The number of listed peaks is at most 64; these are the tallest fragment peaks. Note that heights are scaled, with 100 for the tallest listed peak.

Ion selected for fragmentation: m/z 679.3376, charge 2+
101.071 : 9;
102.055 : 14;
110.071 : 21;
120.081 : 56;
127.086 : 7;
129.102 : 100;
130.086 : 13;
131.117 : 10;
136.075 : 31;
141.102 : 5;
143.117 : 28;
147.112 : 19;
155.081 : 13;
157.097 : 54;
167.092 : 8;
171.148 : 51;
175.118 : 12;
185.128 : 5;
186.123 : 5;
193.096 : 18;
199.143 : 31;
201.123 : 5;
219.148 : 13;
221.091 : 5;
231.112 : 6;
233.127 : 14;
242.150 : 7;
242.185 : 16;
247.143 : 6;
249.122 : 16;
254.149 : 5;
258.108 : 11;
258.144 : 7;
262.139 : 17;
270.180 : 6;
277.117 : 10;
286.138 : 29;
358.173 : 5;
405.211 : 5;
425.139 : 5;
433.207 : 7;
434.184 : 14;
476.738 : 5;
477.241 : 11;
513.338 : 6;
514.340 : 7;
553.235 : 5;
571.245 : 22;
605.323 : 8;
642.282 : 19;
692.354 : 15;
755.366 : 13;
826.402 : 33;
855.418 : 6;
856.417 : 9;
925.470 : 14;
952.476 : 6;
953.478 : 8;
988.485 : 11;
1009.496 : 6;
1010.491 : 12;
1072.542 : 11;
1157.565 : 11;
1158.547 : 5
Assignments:
y1 +K	147.112
y2 +D	262.139
y4 +GD	434.184
y5 +H	571.245
y6 +A	642.282
y7 +L	755.366
y8 +A	826.402
y9 +V	925.470
y10 +F	1072.542
b2 +GV	157.097
b3 +E	286.138
b4 +F	433.207
y1-NH3	130.086
y5-H2O	553.235
a2	129.102
a3	258.144
a4	405.211
internal-AL	185.128
internal-FV-CO	219.148
internal-FV	247.143
internal-EF-CO	249.122
internal-EF	277.117
internal-HGDD	425.139
Imm-E	102.055
Imm-H	110.071
Imm-F	120.081
Candidate: GVEFVALAHGDDK [very high, 99%]
Mods: none
Calculated monoisotopic mass: 1356.6674 Da
Precursor neutral mass: 1356.661 Da
Stretches of unproven order: G1-V2, G10-D11

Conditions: The protease here was trypsin. How were the spectra acquired? On Q Exactive HF, using HCD.